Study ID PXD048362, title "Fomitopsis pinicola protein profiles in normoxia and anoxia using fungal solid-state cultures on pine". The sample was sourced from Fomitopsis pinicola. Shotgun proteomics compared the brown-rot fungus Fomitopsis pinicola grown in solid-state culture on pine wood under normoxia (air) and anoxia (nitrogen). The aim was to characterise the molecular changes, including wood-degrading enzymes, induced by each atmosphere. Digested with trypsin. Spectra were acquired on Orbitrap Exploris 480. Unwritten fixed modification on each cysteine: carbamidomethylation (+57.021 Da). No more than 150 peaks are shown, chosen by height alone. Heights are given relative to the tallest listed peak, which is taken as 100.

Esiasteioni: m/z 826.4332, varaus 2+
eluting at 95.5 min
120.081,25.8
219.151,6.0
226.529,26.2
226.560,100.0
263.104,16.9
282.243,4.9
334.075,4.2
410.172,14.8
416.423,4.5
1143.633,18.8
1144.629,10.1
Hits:
#1 FDFVPTADISELVAK (toss-up, 60%)
Matched peaks:
1143.633 y11
263.104 b2
410.172 b3
120.081 imm(F)
1144.629 y11 13C